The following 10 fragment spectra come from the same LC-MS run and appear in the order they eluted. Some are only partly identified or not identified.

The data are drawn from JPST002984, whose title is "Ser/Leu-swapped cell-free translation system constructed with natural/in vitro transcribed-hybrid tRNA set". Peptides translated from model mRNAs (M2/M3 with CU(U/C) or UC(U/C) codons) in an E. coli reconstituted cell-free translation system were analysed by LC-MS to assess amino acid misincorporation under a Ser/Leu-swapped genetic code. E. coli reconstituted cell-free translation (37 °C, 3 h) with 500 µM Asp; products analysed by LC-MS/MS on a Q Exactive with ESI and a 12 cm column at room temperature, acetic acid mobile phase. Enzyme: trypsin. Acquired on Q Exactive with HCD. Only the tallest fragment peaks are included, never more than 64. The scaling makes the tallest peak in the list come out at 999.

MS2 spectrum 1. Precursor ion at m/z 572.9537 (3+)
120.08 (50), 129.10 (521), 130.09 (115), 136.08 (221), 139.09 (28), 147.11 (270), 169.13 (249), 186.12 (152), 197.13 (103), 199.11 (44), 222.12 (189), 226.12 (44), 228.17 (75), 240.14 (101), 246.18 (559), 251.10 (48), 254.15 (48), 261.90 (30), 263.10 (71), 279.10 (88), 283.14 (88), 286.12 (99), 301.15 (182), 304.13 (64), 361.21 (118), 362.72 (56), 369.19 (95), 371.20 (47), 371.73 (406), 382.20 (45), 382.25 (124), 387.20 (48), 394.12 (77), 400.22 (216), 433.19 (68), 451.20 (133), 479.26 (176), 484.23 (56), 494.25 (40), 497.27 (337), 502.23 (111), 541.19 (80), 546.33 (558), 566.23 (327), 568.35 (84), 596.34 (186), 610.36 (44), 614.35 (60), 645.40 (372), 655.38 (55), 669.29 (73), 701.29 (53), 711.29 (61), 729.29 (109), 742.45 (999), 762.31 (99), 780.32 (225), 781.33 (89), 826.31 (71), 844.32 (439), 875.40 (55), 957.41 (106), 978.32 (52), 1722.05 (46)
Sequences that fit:
1. FDFDVFDSPVGKDVK selected as M+2 (secure, 98%)
Calculated monoisotopic mass: 1713.8250 Da
Neutral mass: 1715.839 Da (M+2 peak)
Peak identities:
120.08 50 imm. F
129.10 521 y1-H2O
130.09 115 y1-NH3
136.08 221 ?
139.09 28 ?
147.11 270 y1
169.13 249 ?
186.12 152 ?
197.13 103 ?
199.11 44 ?
222.12 189 ?
226.12 44 ?
228.17 75 y2-H2O
240.14 101 ?
246.18 559 y2
251.10 48 ?
254.15 48 int(PVG)
261.90 30 ?
263.10 71 b2
279.10 88 ?
283.14 88 ?
286.12 99 ?
301.15 182 int(GKD)
304.13 64 ?
361.21 118 y3
362.72 56 y7-H2O++
369.19 95 ?
371.20 47 ?
371.73 406 y7++
382.20 45 ?
382.25 124 int(PVGK)
387.20 48 ?
394.12 77 ?
400.22 216 int(VGKD)
433.19 68 ?
451.20 133 ?
479.26 176 ?
484.23 56 ?
494.25 40 ?
497.27 337 int(PVGKD)
502.23 111 ?
541.19 80 ?
546.33 558 y5
566.23 327 ?
568.35 84 ?
596.34 186 int(PVGKDV)
610.36 44 ?
614.35 60 ?
645.40 372 y6
655.38 55 ?
669.29 73 ?
701.29 53 ?
711.29 61 ?
729.29 109 ?
742.45 999 y7
762.31 99 ?
780.32 225 ?
781.33 89 ?
826.31 71 ?
844.32 439 ?
875.40 55 ?
957.41 106 ?
978.32 52 ?
1722.05 46 ?

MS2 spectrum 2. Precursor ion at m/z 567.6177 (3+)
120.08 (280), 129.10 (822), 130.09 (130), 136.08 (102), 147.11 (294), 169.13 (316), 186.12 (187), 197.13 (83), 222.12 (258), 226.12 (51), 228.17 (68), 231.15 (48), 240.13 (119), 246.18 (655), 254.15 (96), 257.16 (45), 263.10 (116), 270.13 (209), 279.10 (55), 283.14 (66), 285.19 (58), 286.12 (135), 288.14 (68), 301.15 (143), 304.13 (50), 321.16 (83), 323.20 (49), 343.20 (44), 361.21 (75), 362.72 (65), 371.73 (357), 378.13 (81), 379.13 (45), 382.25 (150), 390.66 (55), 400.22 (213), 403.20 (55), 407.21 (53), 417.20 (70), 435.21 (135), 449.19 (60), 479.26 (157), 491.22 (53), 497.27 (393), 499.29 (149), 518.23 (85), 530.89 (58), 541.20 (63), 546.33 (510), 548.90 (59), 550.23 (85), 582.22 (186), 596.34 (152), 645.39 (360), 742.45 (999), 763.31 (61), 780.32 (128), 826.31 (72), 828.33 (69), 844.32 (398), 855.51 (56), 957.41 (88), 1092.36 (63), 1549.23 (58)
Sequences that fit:
1. FDFDGFDLPVGKDVK selected as M+2 (secure, 99%)
Calculated monoisotopic mass: 1697.8301 Da
Neutral mass: 1699.831 Da (M+2 peak)
Peak identities:
120.08 280 imm. F
129.10 822 y1-H2O
130.09 130 y1-NH3
136.08 102 ?
147.11 294 y1
169.13 316 int(PV-CO)
186.12 187 int(GK)
197.13 83 int(PV)
222.12 258 ?
226.12 51 ?
228.17 68 y2-H2O
231.15 48 ?
240.13 119 ?
246.18 655 y2
254.15 96 int(PVG)
257.16 45 ?
263.10 116 b2
270.13 209 ?
279.10 55 ?
283.14 66 ?
285.19 58 int(VGK)
286.12 135 ?
288.14 68 ?
301.15 143 int(GKD)
304.13 50 ?
321.16 83 ?
323.20 49 y6++
343.20 44 y3-H2O
361.21 75 y3
362.72 65 y7-H2O++
371.73 357 y7++
378.13 81 int(DFD)
379.13 45 ?
382.25 150 int(PVGK)
390.66 55 ?
400.22 213 int(VGKD)
403.20 55 ?
407.21 53 ?
417.20 70 ?
435.21 135 ?
449.19 60 ?
479.26 157 ?
491.22 53 ?
497.27 393 int(PVGKD)
499.29 149 ?
518.23 85 ?
530.89 58 ?
541.20 63 ?
546.33 510 y5
548.90 59 ?
550.23 85 ?
582.22 186 b5
596.34 152 int(PVGKDV)
645.39 360 y6
742.45 999 y7
763.31 61 ?
780.32 128 ?
826.31 72 b7-H2O
828.33 69 ?
844.32 398 b7
855.51 56 ?
957.41 88 b8
1092.36 63 ?
1549.23 58 ?

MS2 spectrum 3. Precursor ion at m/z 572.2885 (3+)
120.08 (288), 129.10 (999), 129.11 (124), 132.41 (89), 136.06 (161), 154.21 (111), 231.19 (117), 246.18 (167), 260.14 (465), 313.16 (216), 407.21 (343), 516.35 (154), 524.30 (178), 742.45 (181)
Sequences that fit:
1. MKFDFDTSPVGKDVK selected as M+1 (probable, 85%)
Calculated monoisotopic mass: 1712.8444 Da
Neutral mass: 1713.844 Da (M+1 peak)
Peak identities:
120.08 288 imm. F
129.10 999 y1-H2O
129.11 124 ?
132.41 89 ?
136.06 161 ?
154.21 111 ?
231.19 117 ?
246.18 167 y2
260.14 465 b2
313.16 216 ?
407.21 343 b3
516.35 154 ?
524.30 178 ?
742.45 181 y7

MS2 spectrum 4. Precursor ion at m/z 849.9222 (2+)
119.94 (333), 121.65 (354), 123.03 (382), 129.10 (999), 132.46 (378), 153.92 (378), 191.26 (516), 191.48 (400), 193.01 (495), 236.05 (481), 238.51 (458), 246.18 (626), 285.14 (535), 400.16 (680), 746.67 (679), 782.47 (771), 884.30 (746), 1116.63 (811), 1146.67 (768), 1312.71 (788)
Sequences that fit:
1. KFDFDTDSPVGKDVK selected as M+1 (uncertain, 45%)
Neutral mass: 1697.830 Da (M+1 peak)
Peak identities:
119.94 333 ?
121.65 354 ?
123.03 382 ?
129.10 999 y1-H2O
132.46 378 ?
153.92 378 ?
191.26 516 ?
191.48 400 ?
193.01 495 ?
236.05 481 ?
238.51 458 ?
246.18 626 y2
285.14 535 ?
400.16 680 ?
746.67 679 ?
782.47 771 ?
884.30 746 ?
1116.63 811 ?
1146.67 768 ?
1312.71 788 ?

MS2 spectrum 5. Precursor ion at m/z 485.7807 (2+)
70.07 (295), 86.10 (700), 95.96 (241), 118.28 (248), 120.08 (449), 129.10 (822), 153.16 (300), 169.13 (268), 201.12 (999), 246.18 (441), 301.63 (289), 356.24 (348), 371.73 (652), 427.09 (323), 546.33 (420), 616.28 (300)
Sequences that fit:
1. DLPVGKDVK (favoured, 70%)
Neutral mass: 969.547 Da
Peak identities:
70.07 295 imm. P
86.10 700 imm. L/I
95.96 241 ?
118.28 248 ?
120.08 449 ?
129.10 822 y1-H2O
153.16 300 ?
169.13 268 ?
201.12 999 a2
246.18 441 y2
301.63 289 ?
356.24 348 ?
371.73 652 y7++
427.09 323 ?
546.33 420 y5
616.28 300 ?

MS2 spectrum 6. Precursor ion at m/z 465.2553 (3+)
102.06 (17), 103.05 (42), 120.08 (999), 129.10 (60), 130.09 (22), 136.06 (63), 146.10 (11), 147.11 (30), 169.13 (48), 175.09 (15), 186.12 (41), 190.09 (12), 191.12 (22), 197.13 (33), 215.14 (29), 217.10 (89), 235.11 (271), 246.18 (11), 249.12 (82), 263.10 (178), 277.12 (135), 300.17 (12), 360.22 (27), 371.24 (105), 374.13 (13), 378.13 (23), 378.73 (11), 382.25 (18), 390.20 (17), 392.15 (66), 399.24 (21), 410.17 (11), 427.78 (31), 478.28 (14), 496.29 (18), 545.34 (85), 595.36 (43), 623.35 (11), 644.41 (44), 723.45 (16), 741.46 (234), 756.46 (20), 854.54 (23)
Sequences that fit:
1. FDFDLILPWVK selected as M+1 (uncertain, 45%)
Neutral mass: 1392.744 Da (M+1 peak)
Peak identities:
102.06 17 ?
103.05 42 ?
120.08 999 imm. F
129.10 60 y1-H2O
130.09 22 y1-NH3
136.06 63 ?
146.10 11 ?
147.11 30 y1
169.13 48 ?
175.09 15 ?
186.12 41 ?
190.09 12 ?
191.12 22 ?
197.13 33 ?
215.14 29 ?
217.10 89 ?
235.11 271 a2
246.18 11 y2
249.12 82 ?
263.10 178 b2
277.12 135 ?
300.17 12 ?
360.22 27 ?
371.24 105 ?
374.13 13 ?
378.13 23 int(DFD)
378.73 11 ?
382.25 18 ?
390.20 17 ?
392.15 66 ?
399.24 21 ?
410.17 11 b3
427.78 31 ?
478.28 14 ?
496.29 18 ?
545.34 85 ?
595.36 43 ?
623.35 11 y10++
644.41 44 ?
723.45 16 ?
741.46 234 ?
756.46 20 ?
854.54 23 ?

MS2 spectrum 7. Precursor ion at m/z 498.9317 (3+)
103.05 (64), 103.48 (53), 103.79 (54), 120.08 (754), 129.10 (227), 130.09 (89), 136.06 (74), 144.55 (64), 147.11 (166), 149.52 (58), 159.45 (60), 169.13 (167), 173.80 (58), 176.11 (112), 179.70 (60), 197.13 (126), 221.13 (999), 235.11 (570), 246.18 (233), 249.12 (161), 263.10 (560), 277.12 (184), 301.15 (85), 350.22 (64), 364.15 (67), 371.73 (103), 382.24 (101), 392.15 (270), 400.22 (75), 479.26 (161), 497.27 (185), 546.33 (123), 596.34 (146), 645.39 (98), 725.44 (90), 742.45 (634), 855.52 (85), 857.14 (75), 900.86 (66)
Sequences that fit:
1. FDFDNLPVGKDVK selected as M+1 (probable, 90%)
Calculated monoisotopic mass: 1492.7562 Da
Neutral mass: 1493.773 Da (M+1 peak)
Peak identities:
103.05 64 ?
103.48 53 ?
103.79 54 ?
120.08 754 imm. F
129.10 227 y1-H2O
130.09 89 y1-NH3
136.06 74 ?
144.55 64 ?
147.11 166 y1
149.52 58 ?
159.45 60 ?
169.13 167 int(PV-CO)
173.80 58 ?
176.11 112 ?
179.70 60 ?
197.13 126 int(PV)
221.13 999 ?
235.11 570 a2
246.18 233 y2
249.12 161 ?
263.10 560 b2
277.12 184 ?
301.15 85 int(GKD)
350.22 64 ?
364.15 67 ?
371.73 103 y7++
382.24 101 int(PVGK)
392.15 270 ?
400.22 75 int(VGKD)
479.26 161 ?
497.27 185 int(PVGKD)
546.33 123 y5
596.34 146 int(PVGKDV)
645.39 98 y6
725.44 90 ?
742.45 634 y7
855.52 85 y8
857.14 75 ?
900.86 66 ?

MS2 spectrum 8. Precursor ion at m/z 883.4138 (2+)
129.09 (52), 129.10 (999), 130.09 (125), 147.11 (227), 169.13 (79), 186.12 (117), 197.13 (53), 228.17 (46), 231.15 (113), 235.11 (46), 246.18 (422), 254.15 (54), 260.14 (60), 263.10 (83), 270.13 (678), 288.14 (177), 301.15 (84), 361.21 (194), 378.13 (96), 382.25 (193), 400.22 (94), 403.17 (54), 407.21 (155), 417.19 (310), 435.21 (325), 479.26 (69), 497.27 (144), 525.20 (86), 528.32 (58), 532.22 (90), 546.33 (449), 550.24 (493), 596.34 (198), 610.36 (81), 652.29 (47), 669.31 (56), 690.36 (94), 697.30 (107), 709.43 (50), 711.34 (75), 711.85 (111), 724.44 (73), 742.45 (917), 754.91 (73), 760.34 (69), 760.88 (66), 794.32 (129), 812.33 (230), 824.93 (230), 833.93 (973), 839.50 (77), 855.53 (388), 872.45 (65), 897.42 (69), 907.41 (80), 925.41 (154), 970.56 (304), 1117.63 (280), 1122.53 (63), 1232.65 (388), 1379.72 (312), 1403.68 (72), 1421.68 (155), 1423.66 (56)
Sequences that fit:
1. FDFDM[+15.9949]FDSPVGKDVK selected as M+3 (favoured, 75%)
2. FDFDFFDSPVGKDVK selected as M+3 (outside chance, 15%)
The fragments do not clearly separate these candidates.
Neutral mass: 1764.813 Da (M+3 peak)
Peak identities, taking the likeliest candidate:
129.09 52 ?
129.10 999 y1-H2O
130.09 125 y1-NH3
147.11 227 y1
169.13 79 ?
186.12 117 ?
197.13 53 ?
228.17 46 y2-H2O
231.15 113 ?
235.11 46 a2
246.18 422 y2
254.15 54 int(PVG)
260.14 60 ?
263.10 83 b2
270.13 678 ?
288.14 177 ?
301.15 84 int(GKD)
361.21 194 y3
378.13 96 int(DFD)
382.25 193 int(PVGK)
400.22 94 int(VGKD)
403.17 54 ?
407.21 155 ?
417.19 310 ?
435.21 325 ?
479.26 69 ?
497.27 144 int(PVGKD)
525.20 86 b4
528.32 58 y5-H2O
532.22 90 ?
546.33 449 y5
550.24 493 ?
596.34 198 int(PVGKDV)
610.36 81 ?
652.29 47 ?
669.31 56 ?
690.36 94 ?
697.30 107 ?
709.43 50 ?
711.34 75 ?
711.85 111 ?
724.44 73 y7-H2O
742.45 917 y7
754.91 73 ?
760.34 69 ?
760.88 66 ?
794.32 129 ?
812.33 230 ?
824.93 230 ?
833.93 973 ?
839.50 77 ?
855.53 388 ?
872.45 65 ?
897.42 69 ?
907.41 80 ?
925.41 154 ?
970.56 304 ?
1117.63 280 ?
1122.53 63 ?
1232.65 388 ?
1379.72 312 ?
1403.68 72 ?
1421.68 155 ?
1423.66 56 ?

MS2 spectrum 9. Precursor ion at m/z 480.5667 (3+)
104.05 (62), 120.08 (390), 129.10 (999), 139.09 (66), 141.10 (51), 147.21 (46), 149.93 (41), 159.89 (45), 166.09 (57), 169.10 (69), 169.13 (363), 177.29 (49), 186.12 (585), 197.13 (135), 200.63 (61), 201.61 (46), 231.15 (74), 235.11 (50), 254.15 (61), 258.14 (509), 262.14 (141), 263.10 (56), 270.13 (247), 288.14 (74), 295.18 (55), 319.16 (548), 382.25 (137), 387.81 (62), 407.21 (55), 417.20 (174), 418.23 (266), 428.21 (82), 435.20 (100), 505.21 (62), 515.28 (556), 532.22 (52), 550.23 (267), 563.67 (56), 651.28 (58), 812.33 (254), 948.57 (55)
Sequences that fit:
1. [+27.9949]-MKFDFDLPVGKD (favoured, 80%)
Neutral mass: 1438.678 Da
Peak identities:
104.05 62 imm. M
120.08 390 imm. F
129.10 999 ?
139.09 66 ?
141.10 51 ?
147.21 46 ?
149.93 41 ?
159.89 45 ?
166.09 57 ?
169.10 69 ?
169.13 363 int(PV-CO)
177.29 49 ?
186.12 585 int(GK)
197.13 135 int(PV)
200.63 61 ?
201.61 46 ?
231.15 74 ?
235.11 50 int(FD-CO)
254.15 61 int(PVG)
258.14 509 y5++
262.14 141 y2
263.10 56 int(FD)
270.13 247 b2-H2O
288.14 74 b2
295.18 55 ?
319.16 548 y3
382.25 137 int(PVGK)
387.81 62 ?
407.21 55 a3
417.20 174 b3-H2O
418.23 266 y4
428.21 82 ?
435.20 100 b3
505.21 62 ?
515.28 556 y5
532.22 52 b4-H2O
550.23 267 b4
563.67 56 ?
651.28 58 ?
812.33 254 b6
948.57 55 ?

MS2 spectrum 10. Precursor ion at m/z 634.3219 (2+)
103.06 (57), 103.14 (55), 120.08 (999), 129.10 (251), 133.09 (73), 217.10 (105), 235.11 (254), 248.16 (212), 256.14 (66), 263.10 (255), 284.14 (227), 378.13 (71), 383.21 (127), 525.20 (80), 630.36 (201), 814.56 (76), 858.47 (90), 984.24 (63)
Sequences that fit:
1. FDFDLPWVKT (probable, 90%)
Calculated monoisotopic mass: 1266.6285 Da
Neutral mass: 1266.629 Da
Peak identities:
103.06 57 ?
103.14 55 ?
120.08 999 imm. F
129.10 251 ?
133.09 73 ?
217.10 105 ?
235.11 254 a2
248.16 212 y2
256.14 66 int(PW-CO)
263.10 255 b2
284.14 227 int(PW)
378.13 71 int(DFD)
383.21 127 int(PWV)
525.20 80 b4
630.36 201 y5
814.56 76 ?
858.47 90 y7
984.24 63 ?